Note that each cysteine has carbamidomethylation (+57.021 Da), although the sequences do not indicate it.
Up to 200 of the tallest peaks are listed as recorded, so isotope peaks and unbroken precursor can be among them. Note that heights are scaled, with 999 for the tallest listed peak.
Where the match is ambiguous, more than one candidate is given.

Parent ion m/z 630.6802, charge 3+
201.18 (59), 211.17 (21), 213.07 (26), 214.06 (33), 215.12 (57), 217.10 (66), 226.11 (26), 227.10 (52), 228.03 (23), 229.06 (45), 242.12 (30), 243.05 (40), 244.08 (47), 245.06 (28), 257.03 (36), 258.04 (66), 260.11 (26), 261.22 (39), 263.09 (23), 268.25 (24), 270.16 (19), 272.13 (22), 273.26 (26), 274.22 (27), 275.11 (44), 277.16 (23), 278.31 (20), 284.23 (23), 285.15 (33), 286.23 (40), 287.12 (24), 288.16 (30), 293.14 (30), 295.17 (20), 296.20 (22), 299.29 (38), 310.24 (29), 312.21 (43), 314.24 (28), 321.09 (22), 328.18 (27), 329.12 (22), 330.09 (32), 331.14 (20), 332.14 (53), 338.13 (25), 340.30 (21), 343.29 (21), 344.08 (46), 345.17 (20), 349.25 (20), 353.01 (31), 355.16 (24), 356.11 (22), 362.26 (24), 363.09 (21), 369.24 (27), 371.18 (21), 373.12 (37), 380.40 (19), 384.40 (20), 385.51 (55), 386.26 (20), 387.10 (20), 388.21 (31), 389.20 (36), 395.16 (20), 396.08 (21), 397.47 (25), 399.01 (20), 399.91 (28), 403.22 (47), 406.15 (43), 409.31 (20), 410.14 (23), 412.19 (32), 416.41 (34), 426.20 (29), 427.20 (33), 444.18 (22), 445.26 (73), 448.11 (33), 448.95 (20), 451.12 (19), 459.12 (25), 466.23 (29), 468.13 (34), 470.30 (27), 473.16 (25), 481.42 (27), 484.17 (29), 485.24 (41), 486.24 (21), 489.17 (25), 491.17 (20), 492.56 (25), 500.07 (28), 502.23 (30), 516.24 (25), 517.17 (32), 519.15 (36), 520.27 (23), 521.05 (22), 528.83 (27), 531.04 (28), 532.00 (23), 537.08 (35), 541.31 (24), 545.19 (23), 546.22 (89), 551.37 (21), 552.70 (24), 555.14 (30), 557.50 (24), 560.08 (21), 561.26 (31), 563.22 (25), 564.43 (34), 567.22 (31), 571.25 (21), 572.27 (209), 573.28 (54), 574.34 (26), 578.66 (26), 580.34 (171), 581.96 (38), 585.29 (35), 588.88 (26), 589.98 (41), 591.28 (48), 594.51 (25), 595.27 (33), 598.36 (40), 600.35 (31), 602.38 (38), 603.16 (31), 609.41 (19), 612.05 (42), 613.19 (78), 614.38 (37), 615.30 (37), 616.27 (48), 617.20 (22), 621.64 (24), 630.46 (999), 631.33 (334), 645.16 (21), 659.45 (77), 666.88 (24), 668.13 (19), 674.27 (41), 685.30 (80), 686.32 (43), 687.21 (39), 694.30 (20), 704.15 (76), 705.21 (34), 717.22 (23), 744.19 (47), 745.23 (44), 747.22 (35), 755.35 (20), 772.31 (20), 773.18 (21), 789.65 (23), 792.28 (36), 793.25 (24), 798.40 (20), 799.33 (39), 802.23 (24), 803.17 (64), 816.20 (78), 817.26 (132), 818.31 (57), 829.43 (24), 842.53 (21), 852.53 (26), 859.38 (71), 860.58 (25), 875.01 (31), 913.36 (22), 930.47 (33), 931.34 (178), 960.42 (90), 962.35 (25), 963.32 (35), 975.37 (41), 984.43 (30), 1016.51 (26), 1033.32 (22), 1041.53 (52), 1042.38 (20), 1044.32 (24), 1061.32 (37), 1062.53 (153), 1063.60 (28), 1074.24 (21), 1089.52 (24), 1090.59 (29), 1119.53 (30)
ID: GKYELLLLTN[+0.9840]GDPSLQK
ID confidence: high
PTMs: deamidation on N10; Elemental formula: C85H140N20O28; Calculated mass: 1889.0146 Da; Precursor mass error: +2.2 ppm; Explained intensity: 8%; Bonds covered: 7 of 16; Taxon: Bacillus subtilis; Order not shown by the fragments: G1-L5, N10-G11, P13-S14, Q16-K17
Fragment matches:
258.04 → y2-17
275.11 → y2
321.09 → a3
388.21 → y3
572.27 → y5
591.28 → b5
602.38 → b11^2
859.38 → y8
860.58 → y8 iso1
930.47 → b8
960.42 → y9

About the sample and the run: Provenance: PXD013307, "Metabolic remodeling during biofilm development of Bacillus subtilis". Organism: Bacillus subtilis subsp. subtilis NCIB 3610 = ATCC 6051 = DSM 10. Sample details: strain: NCIB 3610; material: pellicle biofilm cells; time: 32 h. Proteolysis: trypsin. Ion dissociation was performed by HCD. Expect fragment mass errors of up to 0.5 m/z.